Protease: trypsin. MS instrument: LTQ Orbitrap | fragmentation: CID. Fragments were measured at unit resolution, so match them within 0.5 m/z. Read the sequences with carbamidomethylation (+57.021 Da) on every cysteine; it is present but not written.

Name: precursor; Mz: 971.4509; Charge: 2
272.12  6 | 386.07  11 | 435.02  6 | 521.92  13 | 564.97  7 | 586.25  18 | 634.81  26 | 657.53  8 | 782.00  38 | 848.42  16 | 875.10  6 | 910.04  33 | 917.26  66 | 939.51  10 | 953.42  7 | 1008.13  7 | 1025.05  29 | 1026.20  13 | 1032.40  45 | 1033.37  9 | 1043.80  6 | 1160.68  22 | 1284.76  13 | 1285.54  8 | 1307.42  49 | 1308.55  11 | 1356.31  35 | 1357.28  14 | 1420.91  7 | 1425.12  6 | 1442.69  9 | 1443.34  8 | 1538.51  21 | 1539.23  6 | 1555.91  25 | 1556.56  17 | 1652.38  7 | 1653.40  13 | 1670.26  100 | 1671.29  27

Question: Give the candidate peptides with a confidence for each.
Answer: DMQM[Oxidation]IFQDPYASLNPR
Posterior probability: 90%
Lower-ranked matches: DM[Oxidation]QMIFQDPYASLNPR (10%)
Positional isomers that this scan does not fully resolve.

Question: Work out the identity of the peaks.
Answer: 272.12 (y2), 386.07 (y3), 586.25 (y5), 917.26 (y8), 1032.40 (y9), 1307.42 (y11), 848.42 (y14(2+)), 521.92 (b4), 634.81 (b5), 782.00 (b6), 910.04 (b7), 1025.05 (b8), 1356.31 (b11), 1443.34 (b12), 1556.56 (b13), 1670.26 (b14), 1008.13 (b8-NH3), 1425.12 (b12-H2O), 1538.51 (b13-H2O), 1539.23 (b13-NH3), 1652.38 (b14-H2O), 1653.40 (b14-NH3), 1026.20 (b8 13C), 1033.37 (y9 13C), 1308.55 (y11 13C), 1357.28 (b11 13C), 1671.29 (b14 13C)

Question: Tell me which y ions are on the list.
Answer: y2, y3, y5, y8, y9, y11 and y14.

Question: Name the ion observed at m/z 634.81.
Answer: That's b5 at m/z 634.81, in other words the first 5 residues (DMQMI), charge 1+.